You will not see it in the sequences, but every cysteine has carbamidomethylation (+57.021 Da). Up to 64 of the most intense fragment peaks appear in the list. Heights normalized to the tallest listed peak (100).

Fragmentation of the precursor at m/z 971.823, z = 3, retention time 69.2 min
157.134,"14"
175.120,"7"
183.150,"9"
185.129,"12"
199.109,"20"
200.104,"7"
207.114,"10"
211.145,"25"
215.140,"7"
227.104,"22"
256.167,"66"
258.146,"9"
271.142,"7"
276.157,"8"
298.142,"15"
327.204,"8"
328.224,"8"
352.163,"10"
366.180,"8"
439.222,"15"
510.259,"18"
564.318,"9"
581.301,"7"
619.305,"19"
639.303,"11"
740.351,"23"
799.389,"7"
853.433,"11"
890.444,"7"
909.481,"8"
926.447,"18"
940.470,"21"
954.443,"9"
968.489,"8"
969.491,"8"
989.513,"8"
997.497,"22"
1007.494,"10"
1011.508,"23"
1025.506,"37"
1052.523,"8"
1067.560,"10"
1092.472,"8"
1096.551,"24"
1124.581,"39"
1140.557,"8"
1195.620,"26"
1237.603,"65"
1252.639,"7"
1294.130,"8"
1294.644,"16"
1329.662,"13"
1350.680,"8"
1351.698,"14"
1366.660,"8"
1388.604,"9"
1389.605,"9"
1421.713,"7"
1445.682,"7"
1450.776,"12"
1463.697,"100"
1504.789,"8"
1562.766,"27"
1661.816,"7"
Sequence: AALAGGTTMIIDHVVPEPEASLTEAYEK
Certainty: high
Mods: none
Theoretical neutral mass: 2912.4477 Da
Species: Zalophus californianus
Residues whose order the peaks leave open: A2-L3, G5-H13, E27-K28
Ions assigned: y2 at 276.157; y3 at 439.222; y4 at 510.259; y5 at 639.303; y6 at 740.351; y7 at 853.433; y8 at 940.470; y9 at 1011.508; y10 at 1140.557; y11 at 1237.603; y11^2 at 619.305; y12 at 1366.660; y13 at 1463.697; y14 at 1562.766; y15 at 1661.816; y24^2 at 1294.130; y25^2 at 1329.662; y27^2 at 1421.713; b3 at 256.167; b4 at 327.204; b13 at 1252.639; b14 at 1351.698; b15 at 1450.776; y2-H2O at 258.146; y13-H2O at 1445.682; internal AL-CO at 157.134; internal AL at 185.129; internal PE-CO at 199.109; internal LT at 215.140; internal PE at 227.104; internal PEA at 298.142; internal DHV at 352.163; internal IDH at 366.180

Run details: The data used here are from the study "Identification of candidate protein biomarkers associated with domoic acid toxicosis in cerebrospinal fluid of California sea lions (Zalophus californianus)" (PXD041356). Sample species: Zalophus californianus. Recorded for this sample: material: cerebrospinal fluid; setting: stranded animals in rehabilitation, collected post-mortem. Peptides were generated by digestion with trypsin. Which instrument? Orbitrap Fusion Lumos.